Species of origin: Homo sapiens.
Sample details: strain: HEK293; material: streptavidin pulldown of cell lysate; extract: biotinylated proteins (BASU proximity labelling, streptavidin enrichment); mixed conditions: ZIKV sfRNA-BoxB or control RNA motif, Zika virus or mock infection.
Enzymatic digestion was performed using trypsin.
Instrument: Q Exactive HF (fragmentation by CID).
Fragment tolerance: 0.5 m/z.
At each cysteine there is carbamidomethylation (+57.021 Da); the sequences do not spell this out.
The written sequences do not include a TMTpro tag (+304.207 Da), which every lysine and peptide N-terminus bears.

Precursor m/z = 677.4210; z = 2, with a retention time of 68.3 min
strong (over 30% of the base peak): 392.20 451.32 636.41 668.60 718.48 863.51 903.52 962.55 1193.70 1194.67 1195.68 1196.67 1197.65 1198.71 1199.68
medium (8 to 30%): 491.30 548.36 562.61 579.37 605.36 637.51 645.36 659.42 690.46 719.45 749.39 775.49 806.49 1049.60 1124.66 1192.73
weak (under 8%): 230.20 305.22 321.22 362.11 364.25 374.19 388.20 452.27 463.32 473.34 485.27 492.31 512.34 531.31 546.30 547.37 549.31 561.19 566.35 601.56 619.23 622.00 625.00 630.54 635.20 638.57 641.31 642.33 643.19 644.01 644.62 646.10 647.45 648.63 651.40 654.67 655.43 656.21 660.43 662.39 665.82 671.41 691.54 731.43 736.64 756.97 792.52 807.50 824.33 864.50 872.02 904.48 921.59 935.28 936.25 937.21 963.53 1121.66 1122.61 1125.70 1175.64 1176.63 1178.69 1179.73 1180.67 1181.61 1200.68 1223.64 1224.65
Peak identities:
mz,ion
451.32,y1 +K
579.37,y2 +Q
636.41,y3 +G
749.39,y4 +I
806.49,y5 +G
863.51,y6 +G
962.55,y7 +V
392.20,b1 +S
491.30,b2 +V
548.36,b3 +G
605.36,b4 +G
718.48,b5 +I
775.49,b6 +G
903.52,b7 +Q
473.34,b2-H2O
364.25,a1
463.32,a2
690.46,a5
668.60,precursor-H2O(2+)
452.27,y1 iso1
492.31,b2 iso1
549.31,b3 iso1
637.51,y3 iso1
719.45,b5 iso1
807.50,y5 iso1
864.50,y6 iso1
904.48,b7 iso1
963.53,y7 iso1
Candidate sequences:
1. SVGGIGQK | 0.99
Modified residues: only the fixed ones | Calculated mass: 1352.8273 Da | Mass error: +0.1 ppm | Cleavages seen: 7 of 7 | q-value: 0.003 | Protein: Spliceosome associated factor 3, U4/U6 recycling protein (SART3, Q15020) | Position in protein: 193-200 | Neutral mass: 1352.827 Da | Specificity: one end was not made by the enzyme